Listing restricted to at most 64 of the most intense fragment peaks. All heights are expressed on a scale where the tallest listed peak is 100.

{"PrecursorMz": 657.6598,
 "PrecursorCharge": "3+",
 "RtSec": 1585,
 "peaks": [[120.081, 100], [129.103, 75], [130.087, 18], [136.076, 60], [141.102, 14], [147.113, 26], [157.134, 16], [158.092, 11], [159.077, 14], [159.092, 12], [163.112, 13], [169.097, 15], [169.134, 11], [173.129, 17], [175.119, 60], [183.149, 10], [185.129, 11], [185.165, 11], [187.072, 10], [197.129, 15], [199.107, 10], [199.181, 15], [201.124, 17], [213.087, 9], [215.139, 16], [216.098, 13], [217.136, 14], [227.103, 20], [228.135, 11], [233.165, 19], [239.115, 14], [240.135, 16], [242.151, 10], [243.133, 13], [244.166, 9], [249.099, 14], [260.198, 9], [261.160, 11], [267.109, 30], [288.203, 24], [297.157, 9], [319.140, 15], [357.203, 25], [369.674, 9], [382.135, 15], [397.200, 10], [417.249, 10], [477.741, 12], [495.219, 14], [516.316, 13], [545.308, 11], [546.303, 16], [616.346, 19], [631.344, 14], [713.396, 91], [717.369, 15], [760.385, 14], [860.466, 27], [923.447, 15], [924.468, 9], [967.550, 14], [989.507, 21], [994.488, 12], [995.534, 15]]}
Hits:
  HEDLKDMLEFPAQELR - secure, 99%
Mods: none | Formula: C86H135N23O28S | Theoretical neutral mass: 1969.9568 Da | Error: +0.4 ppm | Bonds covered: 12 of 15 | Source protein: Transcription elongation factor SPT5 (SUPT5H, O00267) | Precursor neutral mass: 1969.958 Da | Residues whose order the peaks leave open: H1-E2, K5-D6, M7-L8
Identified fragments: 120.081 [F immonium] | 158.092 [y1-NH3] | 175.119 [y1] | 239.115 [a2] | 249.099 [b2-H2O] | 267.109 [b2] | 288.203 [y2] | 297.157 [PAQ internal] | 357.203 [y6++] | 369.674 [b6++] | 382.135 [b3] | 417.249 [y3] | 495.219 [b4] | 545.308 [y4] | 616.346 [y5] | 713.396 [y6] | 860.466 [y7] | 989.507 [y8]

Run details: Organism(s): Homo sapiens. The sample: strain: Panc-1; material: pancreatic ductal adenocarcinoma cells; treatment: pull-down with bait Flag-PAI-1; extract: anti-Flag immunoprecipitate. The peptides result from digestion with trypsin. These are HCD spectra acquired on Q Exactive Plus.